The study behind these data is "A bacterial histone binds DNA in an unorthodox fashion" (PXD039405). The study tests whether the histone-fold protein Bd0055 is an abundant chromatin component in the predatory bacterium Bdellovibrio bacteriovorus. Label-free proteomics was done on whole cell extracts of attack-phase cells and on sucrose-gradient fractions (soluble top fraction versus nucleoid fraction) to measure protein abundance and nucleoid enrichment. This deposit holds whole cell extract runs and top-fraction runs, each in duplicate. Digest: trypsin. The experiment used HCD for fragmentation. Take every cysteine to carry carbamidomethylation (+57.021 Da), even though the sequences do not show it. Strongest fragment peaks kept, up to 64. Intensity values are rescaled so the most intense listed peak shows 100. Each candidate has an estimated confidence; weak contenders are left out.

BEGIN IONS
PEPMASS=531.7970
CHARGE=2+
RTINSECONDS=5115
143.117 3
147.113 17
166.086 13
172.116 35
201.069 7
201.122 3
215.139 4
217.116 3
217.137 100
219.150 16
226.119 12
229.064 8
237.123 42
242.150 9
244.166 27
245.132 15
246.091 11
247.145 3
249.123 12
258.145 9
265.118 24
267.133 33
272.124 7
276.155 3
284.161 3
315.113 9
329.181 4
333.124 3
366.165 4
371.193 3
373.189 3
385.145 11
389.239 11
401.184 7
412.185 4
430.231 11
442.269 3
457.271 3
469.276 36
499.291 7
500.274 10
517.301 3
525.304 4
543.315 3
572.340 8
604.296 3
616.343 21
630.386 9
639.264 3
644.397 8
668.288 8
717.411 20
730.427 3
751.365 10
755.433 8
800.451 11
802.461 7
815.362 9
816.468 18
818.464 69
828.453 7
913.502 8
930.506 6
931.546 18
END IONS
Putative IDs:
* MLTSLQLEK | 0.99
PTMs: none | Elemental formula: C46H83N11O15S | Theoretical neutral mass: 1061.5791 Da | Mass error: +0.3 ppm | Intensity explained: 40% | Protein's organism: Bdellovibrio bacteriovorus | Measured neutral mass: 1061.579 Da | Stretches of unproven order: none
Fragment annotation: 217.14 [a2+], 818.46 [y7+], 717.41 [y6+], 931.55 [y8+], 147.11 [y1+], 245.13 [b2+], 389.24 [y3+], 430.23 [internal TSLQ], 800.45 [y7-H2O+], 500.27 [y4-NH3+], 258.15 [y2-H2O+], 630.39 [y5+], 499.29 [y4-H2O+], 329.18 [internal SLQ], 517.30 [y4+], 276.16 [y2+], 457.27 [y8-H2O++], 442.27 [internal SLQL], 371.19 [internal QLE]
Likely also present: MNSLFPQPK (2+, m/z 531.28): 244.17 [y2+], 246.09 [b2+], 333.12 [b3+], 469.28 [y4+], 616.34 [y5+], 930.51 [y8+]